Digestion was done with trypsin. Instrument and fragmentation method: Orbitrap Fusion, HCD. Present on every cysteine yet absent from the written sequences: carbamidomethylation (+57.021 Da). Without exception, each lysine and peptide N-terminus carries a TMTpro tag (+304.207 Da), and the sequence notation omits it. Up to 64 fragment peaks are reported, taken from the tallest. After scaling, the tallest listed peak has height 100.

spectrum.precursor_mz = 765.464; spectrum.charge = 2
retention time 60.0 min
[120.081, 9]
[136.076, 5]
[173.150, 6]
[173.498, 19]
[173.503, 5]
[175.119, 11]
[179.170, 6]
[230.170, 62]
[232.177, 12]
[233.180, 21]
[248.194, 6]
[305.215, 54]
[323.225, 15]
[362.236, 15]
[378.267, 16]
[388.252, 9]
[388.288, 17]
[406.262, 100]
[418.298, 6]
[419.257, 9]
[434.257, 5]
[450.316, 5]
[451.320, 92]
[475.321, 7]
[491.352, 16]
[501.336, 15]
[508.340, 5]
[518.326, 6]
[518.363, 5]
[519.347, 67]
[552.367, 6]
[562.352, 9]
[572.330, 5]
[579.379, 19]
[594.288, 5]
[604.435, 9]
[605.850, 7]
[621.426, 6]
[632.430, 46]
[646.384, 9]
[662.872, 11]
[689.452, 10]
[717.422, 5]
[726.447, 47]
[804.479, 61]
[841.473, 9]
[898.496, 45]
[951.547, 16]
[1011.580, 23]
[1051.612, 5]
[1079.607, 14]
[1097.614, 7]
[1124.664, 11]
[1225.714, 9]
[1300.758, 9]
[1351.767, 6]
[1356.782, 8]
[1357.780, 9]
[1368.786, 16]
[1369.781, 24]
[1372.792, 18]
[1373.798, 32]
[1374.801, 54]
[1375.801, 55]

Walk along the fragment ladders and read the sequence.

Precursor record: m/z 765.464 | charge 2+ | neutral mass 1528.913 Da.

y series, read from the C-terminus, starting from water plus a proton (19.018):
y1 451.320: +432.302 = K(+304.21)
y2 579.379: +128.059 = Q
y3 726.447: +147.068 = F
y4 841.473: +115.026 = D
y5 898.496: +57.023 = G
y6 1011.580: +113.084 = L/I
y7 1124.664: +113.084 = L/I
The gap from the last y ion to the whole peptide (MH+) is 405.26, which corresponds to T with the terminal +304.21

The b series is read from the N-terminus and starts from a proton (1.007):
b1 406.262: +405.255 = T with the terminal +304.21
b2 519.347: +113.085 = L/I
b3 632.430: +113.083 = L/I
b4 689.452: +57.022 = G
b5 804.479: +115.027 = D
b6 951.547: +147.068 = F
b7 1079.607: +128.060 = Q
How far from the last b ion to MH+ minus water? 432.30 = K(+304.21)

TIIGDFQK is the matched peptide, and its calculated mass is 1528.911 Da. Caveat: nothing in these steps tells L from I.

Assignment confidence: 99%
Peak assignments:
| m/z | ion |
|---|---|
| 120.081 | imm. F |
| 305.215 | whole tag |
| 378.267 | a1 |
| 406.262 | b1 |
| 451.320 | y1 |
| 491.352 | a2 |
| 501.336 | b2-H2O |
| 519.347 | b2 |
| 562.352 | y2-NH3 |
| 579.379 | y2 |
| 604.435 | a3 |
| 632.430 | b3 |
| 689.452 | b4 |
| 726.447 | y3 |
| 804.479 | b5 |
| 841.473 | y4 |
| 898.496 | y5 |
| 951.547 | b6 |
| 1011.580 | y6 |
| 1051.612 | a7 |
| 1079.607 | b7 |
| 1124.664 | y7 |